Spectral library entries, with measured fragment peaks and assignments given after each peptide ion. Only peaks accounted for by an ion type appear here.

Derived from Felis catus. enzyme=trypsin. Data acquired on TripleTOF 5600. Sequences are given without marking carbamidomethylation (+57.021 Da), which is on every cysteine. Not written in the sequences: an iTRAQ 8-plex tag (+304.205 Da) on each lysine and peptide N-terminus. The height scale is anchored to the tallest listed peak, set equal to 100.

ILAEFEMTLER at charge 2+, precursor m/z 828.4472
158.095	9	y_1-NH3
175.117	44	y_1
287.136	14	y_2-NH3
305.212	61	whole tag
418.302	72	b_1
501.267	12	y_4-NH3
503.381	16	a_2
531.378	45	b_2
602.408	20	b_3
649.334	44	y_5
731.463	16	b_4
878.530	24	b_5
925.450	45	y_7
1054.485	32	y_8
1125.504	41	y_9
1238.604	100	y_10
1239.663	25	b_8
Conf.: confident

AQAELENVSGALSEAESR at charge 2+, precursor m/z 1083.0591
175.121	17	y_1
262.150	40	y_2
376.246	100	b_1
391.197	14	y_3
462.233	30	y_4
504.317	47	b_2
575.353	43	b_3
704.387	78	b_4
817.466	37	b_5
862.414	17	y_8
919.453	27	y_9
946.529	40	b_6
1006.478	71	y_10
1060.557	49	b_7
1074.537	28	prec-NH3 2+
1219.573	27	y_12
1228.658	18	b_9-H2O
1348.646	50	y_13
1374.712	13	b_11
1487.778	17	b_12
Conf.: confident